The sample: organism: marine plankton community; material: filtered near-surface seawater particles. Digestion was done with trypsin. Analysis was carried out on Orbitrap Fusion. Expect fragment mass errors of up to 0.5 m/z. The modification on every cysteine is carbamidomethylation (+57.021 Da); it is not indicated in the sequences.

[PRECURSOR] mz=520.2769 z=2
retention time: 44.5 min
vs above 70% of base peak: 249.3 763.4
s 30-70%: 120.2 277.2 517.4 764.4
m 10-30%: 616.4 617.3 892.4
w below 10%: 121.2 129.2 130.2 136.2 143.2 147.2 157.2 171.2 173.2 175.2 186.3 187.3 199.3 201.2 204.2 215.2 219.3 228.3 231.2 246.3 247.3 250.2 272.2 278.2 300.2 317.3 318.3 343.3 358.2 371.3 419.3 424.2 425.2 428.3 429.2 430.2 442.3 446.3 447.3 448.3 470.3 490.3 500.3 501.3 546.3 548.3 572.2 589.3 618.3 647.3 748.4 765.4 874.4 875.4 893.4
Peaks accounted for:
147.2 → y1
246.3 → y2
317.3 → y3
446.3 → y4
517.4 → y5
616.4 → y6
763.4 → y7
892.4 → y8
277.2 → b2
424.2 → b3
129.2 → y1-H2O
429.2 → y4-NH3
249.3 → a2
425.2 → b3 M+1
617.3 → y6 M+1
764.4 → y7 M+1
Matches:
1) FEFVAEAVK [99%]
Modified residues: none
Molecular formula: C50H74N10O14
Monoisotopic mass: 1038.5386 Da
Share of listed intensity explained: 66%
Bonds covered: 8 of 8
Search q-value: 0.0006
Precursor neutral mass: 1038.539 Da
Order taken from the database: none